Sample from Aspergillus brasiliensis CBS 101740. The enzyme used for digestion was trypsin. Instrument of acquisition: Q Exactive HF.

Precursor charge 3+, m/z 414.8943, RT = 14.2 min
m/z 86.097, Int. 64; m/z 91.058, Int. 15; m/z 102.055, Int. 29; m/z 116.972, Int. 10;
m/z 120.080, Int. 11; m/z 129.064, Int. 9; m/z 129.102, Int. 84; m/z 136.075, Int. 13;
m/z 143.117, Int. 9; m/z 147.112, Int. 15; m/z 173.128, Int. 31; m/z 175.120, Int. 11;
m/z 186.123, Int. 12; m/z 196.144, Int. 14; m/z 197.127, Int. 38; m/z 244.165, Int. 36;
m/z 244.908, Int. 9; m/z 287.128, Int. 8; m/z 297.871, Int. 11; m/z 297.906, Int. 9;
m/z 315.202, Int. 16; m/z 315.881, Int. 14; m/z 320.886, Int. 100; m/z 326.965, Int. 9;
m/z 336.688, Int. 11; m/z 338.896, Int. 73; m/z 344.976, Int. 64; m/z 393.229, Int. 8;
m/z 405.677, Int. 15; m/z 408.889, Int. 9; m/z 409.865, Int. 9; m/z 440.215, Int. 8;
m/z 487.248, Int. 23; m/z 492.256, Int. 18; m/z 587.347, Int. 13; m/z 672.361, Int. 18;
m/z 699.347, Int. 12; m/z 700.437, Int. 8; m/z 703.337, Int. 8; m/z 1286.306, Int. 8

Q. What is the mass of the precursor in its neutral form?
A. The value is 1241.661 Da, the product of (m/z − 1.00728) and 3.

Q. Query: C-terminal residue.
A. Lysine, symbol K.

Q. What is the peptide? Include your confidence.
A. {"QLESLGKGDAPK": "99%"}

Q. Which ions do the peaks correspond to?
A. 86.097 immonium L/I; 102.055 immonium E; 129.102 y1-H2O; 147.112 y1; 244.165 y2; 315.202 y3; 336.688 y7++; 393.229 y8++; 408.889 parent-H2O+++; 440.215 b4-H2O; 487.248 y5; 492.256 y10-H2O++; 672.361 y7

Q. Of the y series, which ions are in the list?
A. y1, y2, y3, y5, y7 and y8.